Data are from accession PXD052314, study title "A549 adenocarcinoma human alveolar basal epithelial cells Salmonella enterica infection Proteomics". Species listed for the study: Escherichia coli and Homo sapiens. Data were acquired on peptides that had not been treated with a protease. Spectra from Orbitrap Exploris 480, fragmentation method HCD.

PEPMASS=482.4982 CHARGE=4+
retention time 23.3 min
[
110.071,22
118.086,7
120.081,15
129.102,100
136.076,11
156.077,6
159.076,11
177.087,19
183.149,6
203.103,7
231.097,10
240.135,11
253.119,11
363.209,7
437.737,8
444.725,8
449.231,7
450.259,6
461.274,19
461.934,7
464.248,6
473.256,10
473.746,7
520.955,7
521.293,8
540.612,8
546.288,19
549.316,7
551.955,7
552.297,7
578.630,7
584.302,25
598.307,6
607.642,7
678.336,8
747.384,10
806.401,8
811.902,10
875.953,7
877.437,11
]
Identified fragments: 177.087 [y2]; 437.737 [b8(2+)]; 473.256 [b9(2+)]; 546.288 [b15(3+)]; 875.953 [b16(2+)]; 584.302 [b16(3+)]; 159.076 [y2-18]; 240.135 [b2-18]; 464.248 [b9-18(2+)]; 120.081 [immonium F]
Call: KEGSSKEKAAVFRSMNSA - weak, 60%
Neutral mass: 1925.964 Da